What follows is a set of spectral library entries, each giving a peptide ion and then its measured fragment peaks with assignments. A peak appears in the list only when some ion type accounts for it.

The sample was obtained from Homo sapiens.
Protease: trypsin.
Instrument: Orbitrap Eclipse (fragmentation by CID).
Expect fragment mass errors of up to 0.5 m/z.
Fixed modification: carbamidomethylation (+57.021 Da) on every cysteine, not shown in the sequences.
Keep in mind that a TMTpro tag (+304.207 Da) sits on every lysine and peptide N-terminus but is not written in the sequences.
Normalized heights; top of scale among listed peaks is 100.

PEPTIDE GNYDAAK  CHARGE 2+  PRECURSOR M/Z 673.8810
[362.11]=7 "b1",[451.33]=33 "y1",[476.27]=8 "b2",[522.37]=21 "y2",[593.44]=100 "y3"
[594.57]=8 "y3 M+1",[611.48]=7 "a3",[639.27]=17 "b3",[665.02]=46 "precursor-H2O++",[708.36]=21 "y4"
[754.33]=99 "b4",[755.36]=18 "b4 M+1",[825.27]=24 "b5",[896.42]=35 "b6",[897.45]=8 "b6 M+1"
Chance of being right: 99%